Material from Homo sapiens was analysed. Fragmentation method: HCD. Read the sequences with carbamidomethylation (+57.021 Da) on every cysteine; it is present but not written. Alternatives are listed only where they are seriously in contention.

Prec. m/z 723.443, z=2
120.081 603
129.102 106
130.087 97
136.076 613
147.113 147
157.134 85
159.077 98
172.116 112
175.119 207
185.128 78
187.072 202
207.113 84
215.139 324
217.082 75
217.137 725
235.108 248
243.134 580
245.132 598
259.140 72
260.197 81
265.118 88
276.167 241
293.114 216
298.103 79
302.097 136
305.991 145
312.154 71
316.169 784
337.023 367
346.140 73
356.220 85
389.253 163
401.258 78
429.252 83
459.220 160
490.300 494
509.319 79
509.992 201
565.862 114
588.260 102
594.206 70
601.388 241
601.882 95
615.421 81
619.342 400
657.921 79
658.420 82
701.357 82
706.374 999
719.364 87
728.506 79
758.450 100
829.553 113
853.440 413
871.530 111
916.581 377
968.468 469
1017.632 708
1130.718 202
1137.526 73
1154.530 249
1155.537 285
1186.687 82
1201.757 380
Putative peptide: MLALTSTLNKLIK [confident]
Mods: none | Calculated monoisotopic mass: 1444.8687 Da | Explained intensity: 34% | Protein match: Protein OS-9 (OS9, Q13438) | Species: Homo sapiens | Measured neutral mass: 1444.871 Da
Annotation: 147.113 = y1, 260.197 = y2, 615.421 = y5, 728.506 = y6, 829.553 = y7, 916.581 = y8, 1017.632 = y9, 509.319 = y9^2, 1130.718 = y10, 565.862 = y10^2, 1201.757 = y11, 657.921 = y12^2, 245.132 = b2, 316.169 = b3, 429.252 = b4, 1186.687 = b11, 129.102 = y1-H2O, 130.087 = y1-NH3, 217.137 = a2, 401.258 = a4, 658.420 = y12^2 isotope